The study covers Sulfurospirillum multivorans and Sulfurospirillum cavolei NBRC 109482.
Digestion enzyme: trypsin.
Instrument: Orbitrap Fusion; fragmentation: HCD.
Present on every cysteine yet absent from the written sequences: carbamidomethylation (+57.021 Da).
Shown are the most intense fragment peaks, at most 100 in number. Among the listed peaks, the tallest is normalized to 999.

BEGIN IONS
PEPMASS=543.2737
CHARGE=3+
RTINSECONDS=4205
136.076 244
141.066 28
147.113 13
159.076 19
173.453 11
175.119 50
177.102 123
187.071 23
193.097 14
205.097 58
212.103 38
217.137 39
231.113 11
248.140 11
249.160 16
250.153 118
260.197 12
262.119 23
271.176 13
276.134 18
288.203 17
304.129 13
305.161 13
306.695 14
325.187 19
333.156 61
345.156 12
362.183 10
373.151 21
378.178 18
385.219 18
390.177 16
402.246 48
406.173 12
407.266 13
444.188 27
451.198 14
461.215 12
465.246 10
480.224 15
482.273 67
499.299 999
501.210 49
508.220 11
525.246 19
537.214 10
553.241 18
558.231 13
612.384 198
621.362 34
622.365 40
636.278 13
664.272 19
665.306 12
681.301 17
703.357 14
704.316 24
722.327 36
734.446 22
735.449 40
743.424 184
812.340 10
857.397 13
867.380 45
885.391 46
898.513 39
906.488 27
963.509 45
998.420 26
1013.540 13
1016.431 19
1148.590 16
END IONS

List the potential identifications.
GFQFGGAGYMIPNIR - firm

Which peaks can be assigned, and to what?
[(136.076, "imm. Y"), (175.119, "y1"), (177.102, "a2"), (205.097, "b2"), (212.103, "int PN"), (248.140, "int FQ-CO"), (250.153, "y4 2+"), (262.119, "int FGG"), (271.176, "y2-NH3"), (276.134, "int FQ"), (288.203, "y2"), (305.161, "a3"), (306.695, "y5 2+"), (325.187, "int IPN"), (333.156, "b3"), (385.219, "y3-NH3"), (390.177, "int QFGG"), (402.246, "y3"), (480.224, "b4"), (482.273, "y4-NH3"), (499.299, "y4"), (612.384, "y5"), (665.306, "b7"), (704.316, "b8-H2O"), (722.327, "b8"), (743.424, "y6"), (857.397, "a9"), (867.380, "b9-H2O"), (885.391, "b9"), (906.488, "y7"), (963.509, "y8"), (998.420, "b10-H2O"), (1016.431, "b10"), (1148.590, "y11")]